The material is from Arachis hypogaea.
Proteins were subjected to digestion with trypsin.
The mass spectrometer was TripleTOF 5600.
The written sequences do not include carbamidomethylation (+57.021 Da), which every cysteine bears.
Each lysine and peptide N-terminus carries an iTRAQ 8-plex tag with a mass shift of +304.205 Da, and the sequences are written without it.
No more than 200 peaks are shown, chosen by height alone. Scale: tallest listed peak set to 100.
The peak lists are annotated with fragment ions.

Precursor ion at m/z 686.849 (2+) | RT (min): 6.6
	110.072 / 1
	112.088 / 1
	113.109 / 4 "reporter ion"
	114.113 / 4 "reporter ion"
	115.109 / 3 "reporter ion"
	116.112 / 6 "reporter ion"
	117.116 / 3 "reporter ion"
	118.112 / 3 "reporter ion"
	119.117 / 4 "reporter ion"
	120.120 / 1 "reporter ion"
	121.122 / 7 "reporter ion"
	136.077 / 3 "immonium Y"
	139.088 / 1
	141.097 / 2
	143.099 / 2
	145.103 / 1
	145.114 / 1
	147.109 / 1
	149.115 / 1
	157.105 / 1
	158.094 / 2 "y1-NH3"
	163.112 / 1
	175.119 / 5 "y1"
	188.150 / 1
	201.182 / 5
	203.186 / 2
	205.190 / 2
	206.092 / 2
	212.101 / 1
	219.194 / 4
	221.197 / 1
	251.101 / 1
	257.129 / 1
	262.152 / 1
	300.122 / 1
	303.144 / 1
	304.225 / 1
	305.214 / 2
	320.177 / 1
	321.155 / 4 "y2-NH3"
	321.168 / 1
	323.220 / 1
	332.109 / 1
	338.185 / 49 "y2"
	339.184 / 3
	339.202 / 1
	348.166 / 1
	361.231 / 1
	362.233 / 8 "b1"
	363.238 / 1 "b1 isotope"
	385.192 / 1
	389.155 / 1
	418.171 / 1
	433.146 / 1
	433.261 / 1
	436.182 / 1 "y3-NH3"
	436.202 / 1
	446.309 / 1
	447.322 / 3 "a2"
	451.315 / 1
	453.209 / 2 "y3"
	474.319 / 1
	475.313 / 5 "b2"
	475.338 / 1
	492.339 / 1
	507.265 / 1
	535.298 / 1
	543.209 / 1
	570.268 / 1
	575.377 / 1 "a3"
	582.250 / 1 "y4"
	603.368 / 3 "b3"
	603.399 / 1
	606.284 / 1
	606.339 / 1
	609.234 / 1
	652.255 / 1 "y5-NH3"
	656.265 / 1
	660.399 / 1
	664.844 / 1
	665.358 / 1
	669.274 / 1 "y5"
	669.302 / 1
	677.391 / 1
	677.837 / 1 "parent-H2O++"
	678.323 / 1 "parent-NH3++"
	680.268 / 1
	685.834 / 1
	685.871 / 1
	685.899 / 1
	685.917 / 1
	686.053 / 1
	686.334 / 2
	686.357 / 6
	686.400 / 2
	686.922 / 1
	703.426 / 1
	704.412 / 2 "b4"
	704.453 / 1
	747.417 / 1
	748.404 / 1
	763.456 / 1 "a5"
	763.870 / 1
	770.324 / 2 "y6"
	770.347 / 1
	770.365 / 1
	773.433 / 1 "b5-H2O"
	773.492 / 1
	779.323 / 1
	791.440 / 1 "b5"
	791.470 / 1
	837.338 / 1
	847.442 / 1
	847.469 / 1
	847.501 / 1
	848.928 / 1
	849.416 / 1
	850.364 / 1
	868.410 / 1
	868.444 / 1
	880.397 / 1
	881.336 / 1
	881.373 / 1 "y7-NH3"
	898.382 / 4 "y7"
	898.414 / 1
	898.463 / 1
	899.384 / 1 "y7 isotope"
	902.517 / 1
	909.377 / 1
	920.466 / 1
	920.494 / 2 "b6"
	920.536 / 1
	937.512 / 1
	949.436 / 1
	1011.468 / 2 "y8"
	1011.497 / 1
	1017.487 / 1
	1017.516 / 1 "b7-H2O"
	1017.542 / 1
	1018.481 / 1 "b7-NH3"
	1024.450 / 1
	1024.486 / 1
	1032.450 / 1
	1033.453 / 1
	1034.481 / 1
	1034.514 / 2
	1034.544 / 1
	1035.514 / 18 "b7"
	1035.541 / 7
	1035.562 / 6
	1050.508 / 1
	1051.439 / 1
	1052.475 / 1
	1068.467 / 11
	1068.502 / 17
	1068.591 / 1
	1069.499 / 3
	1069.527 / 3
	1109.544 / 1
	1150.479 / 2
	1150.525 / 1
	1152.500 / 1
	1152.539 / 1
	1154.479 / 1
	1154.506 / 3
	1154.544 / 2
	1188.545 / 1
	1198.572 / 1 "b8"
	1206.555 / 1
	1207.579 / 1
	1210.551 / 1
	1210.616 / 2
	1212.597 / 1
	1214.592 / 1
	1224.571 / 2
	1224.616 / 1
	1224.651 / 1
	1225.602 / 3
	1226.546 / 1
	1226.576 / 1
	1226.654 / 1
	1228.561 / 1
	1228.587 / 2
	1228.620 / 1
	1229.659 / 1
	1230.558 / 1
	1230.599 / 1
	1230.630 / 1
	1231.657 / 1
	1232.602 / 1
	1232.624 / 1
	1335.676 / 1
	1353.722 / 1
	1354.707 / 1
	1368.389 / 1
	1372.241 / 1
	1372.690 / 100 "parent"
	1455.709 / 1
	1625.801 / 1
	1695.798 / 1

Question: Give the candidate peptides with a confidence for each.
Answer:
#1 GIQTSEDYR	99%